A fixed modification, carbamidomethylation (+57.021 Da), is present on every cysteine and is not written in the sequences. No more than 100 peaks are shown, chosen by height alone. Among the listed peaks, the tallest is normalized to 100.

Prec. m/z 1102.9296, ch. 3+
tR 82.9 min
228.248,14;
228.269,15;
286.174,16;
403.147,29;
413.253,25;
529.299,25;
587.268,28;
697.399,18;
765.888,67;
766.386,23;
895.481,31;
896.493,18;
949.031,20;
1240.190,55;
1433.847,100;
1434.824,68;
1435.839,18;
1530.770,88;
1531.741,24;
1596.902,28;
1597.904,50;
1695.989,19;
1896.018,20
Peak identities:
y5	529.299
y7	697.399
y9	895.481
y14	1433.847
y15	1596.902
y16	1695.989
y18	1896.018
b3	286.174
b6	587.268
TDAD internal	403.147
y9 M+1	896.493
y15 M+1	1597.904
Peptide call: ALTDADLEGVEVVVAEVYPSLLKPTPAPGEVK
Probability correct: 0.90
Mods: none | Elemental formula: C150H244N34O49 | Share of listed intensity explained: 48% | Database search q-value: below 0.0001 | From protein: Molybdopterin-guanine dinucleotide biosynthesis protein A (CCNA_02098, A0A0H3C9I1) | Observed mass: 3305.767 Da

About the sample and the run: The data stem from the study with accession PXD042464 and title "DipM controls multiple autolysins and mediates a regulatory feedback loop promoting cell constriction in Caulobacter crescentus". Sample: Caulobacter vibrioides. Conditions of this sample: strain: NA1000 derivative; material: cells; extract: anti-FLAG co-immunoprecipitation after formaldehyde crosslinking. Proteins were proteolysed with trypsin. Precursors were fragmented using HCD; instrument: Q Exactive Plus.